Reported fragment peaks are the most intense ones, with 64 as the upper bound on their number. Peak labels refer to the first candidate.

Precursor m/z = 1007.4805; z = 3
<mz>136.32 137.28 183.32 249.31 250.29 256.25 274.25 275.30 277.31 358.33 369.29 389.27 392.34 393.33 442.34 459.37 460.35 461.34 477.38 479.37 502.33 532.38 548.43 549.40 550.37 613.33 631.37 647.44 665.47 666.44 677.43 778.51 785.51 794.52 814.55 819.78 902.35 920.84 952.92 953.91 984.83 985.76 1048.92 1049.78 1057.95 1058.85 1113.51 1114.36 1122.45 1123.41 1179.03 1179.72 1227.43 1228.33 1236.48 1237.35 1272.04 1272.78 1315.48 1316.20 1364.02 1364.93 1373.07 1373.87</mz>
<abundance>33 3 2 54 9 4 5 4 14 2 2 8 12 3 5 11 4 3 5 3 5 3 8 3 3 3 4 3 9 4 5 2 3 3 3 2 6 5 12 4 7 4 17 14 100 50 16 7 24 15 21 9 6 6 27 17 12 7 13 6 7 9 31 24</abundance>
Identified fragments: 477.38 y3, 548.43 y4, 677.43 y5, 814.55 y6, 794.52 y12(2+), 902.35 y14(2+), 952.92 y15(2+), 1057.95 y17(2+), 1122.45 y18(2+), 1179.03 y19(2+), 1236.48 y20(2+), 1272.04 y21(2+), 1315.48 y22(2+), 1373.07 y23(2+), 277.31 b2, 392.34 b3, 479.37 b4, 665.47 b6, 778.51 b7, 1272.78 b22(2+), 459.37 y3-H2O, 1048.92 y17-H2O(2+), 532.38 b5-H2O, 647.44 b6-H2O, 1364.93 b23-H2O(2+), 249.31 a2, 1113.51 y18-H2O(2+) or y18-NH3(2+), 136.32 imm(Y), 393.33 b3 13C, 549.40 y4 13C, 666.44 b6 13C
Possible sequences: {"YIDSADLEPITSQEEPVRYHEAW[+15.9949]QK": "high"}
Formula: C134H198N34O46
Calculated monoisotopic mass: 3019.4199 Da
Precursor mass error: -0.1 ppm
Explained intensity: 65%
Backbone bonds with an ion: 14 of 24
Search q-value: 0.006
From protein: CTP synthase 1 (CTPS1, P17812)
Protein positions: 336-360
Organism: Homo sapiens
Measured neutral mass: 3019.420 Da

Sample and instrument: The biological material was derived from Homo sapiens. Experimental condition: strain: HEK293T; material: cells; extract: GFP-Trap immunoprecipitate, on-bead tryptic digest. Protease used: trypsin. For these measurements the instrument was Orbitrap Fusion and fragmentation was done by HCD. MS2 resolution: low (0.5 m/z tolerance).